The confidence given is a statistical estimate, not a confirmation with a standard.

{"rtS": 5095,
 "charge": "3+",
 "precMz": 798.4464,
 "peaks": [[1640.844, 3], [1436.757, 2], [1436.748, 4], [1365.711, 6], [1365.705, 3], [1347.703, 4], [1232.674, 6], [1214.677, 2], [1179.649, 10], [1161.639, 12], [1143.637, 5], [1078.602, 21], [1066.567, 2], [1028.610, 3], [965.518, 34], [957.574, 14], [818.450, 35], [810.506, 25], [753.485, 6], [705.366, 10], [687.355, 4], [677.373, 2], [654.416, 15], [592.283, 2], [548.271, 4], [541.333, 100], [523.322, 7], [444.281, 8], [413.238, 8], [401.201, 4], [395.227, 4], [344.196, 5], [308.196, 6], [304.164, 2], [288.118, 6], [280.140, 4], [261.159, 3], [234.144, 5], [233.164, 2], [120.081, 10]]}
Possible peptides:
1. AAHPNTIIFLTADAFGVIPPISK - 99%
Error: +0.8 ppm; Order taken from the database: A2-H3, P4-T6, P20-I21, S22-K23
Fragment ions: Imm-F (120.08); internal IF-CO (233.16); y2 (234.14); internal IF (261.16); b3 (280.14); internal TAD (288.12); internal FGV (304.16); internal IPP (308.20); internal PPIS (395.23); internal LTAD (401.20); y4 (444.28); y5-H2O (523.32); y5 (541.33); b6 (592.28); y6 (654.42); a7 (677.37); b7-H2O (687.36); b7 (705.37); y7 (753.49); y8 (810.51); b8 (818.45); y9 (957.57); b9 (965.52); y10 (1028.61); b10 (1078.60); y11 (1143.64); y22^2 (1161.64); b11 (1179.65); y12 (1214.68); b12-H2O (1232.67); b13-H2O (1347.70); b13 (1365.71); b14 (1436.76); b16 (1640.84)

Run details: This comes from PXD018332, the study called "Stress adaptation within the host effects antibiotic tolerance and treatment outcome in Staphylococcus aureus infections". Sample origin: Staphylococcus aureus. The study asks how host-mediated stress (acidic pH, neutrophils, murine abscesses) and antibiotic treatment promote antibiotic-tolerant persisters in Staphylococcus aureus. Proteomics of insoluble protein fractions was used to link protein aggregation with dormancy and regrowth. Insoluble protein fraction digested with trypsin by microwave-assisted digestion (60°C, 30 min), dried, dissolved in 0.1% formic acid; nanoAcquity UPLC coupled to Q Exactive, HCD fragmentation. The sample: extract: insoluble protein fraction, trypsin digest. Protease for the digest: trypsin. Acquired on Q Exactive.